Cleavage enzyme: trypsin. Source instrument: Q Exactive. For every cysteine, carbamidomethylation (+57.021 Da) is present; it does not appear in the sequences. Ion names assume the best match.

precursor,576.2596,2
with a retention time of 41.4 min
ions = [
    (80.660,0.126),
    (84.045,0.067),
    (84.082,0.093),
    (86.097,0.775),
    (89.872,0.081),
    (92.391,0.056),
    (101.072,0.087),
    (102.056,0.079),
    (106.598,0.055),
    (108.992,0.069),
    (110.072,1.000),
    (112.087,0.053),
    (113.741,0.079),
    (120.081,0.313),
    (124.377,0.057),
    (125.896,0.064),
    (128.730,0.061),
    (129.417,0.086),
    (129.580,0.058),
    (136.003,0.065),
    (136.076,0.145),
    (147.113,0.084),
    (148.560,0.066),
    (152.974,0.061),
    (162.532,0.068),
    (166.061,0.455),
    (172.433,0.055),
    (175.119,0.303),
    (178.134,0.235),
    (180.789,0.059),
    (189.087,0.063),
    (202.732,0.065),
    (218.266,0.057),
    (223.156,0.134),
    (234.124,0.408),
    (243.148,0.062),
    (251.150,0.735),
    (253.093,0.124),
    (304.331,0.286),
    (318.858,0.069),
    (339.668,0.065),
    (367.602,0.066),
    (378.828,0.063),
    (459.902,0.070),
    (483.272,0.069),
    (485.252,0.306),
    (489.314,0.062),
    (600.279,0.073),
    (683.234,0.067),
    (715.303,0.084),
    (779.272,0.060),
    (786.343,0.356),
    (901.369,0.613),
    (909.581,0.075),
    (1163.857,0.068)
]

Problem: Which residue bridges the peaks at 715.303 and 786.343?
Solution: A difference of 71.040 is observed; it matches alanine (A), residue mass 71.037.

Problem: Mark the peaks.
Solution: y(1) 175.119, y(3) 485.252, y(4) 600.279, y(5) 715.303, y(6) 786.343, y(7) 901.369, b(2) 251.150, a(2) 223.156, internal HD 253.093, imm(L/I) 86.097, imm(H) 110.072, imm(R-NH3) 112.087, imm(F) 120.081, imm(Y) 136.076

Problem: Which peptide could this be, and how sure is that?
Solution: LHDADDFYR [secure]

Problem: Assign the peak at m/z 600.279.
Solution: Ion: y(4). m/z: 600.279. Corresponds to the last 4 residues (DFYR), charge 1+.

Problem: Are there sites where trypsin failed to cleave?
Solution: No missed sites.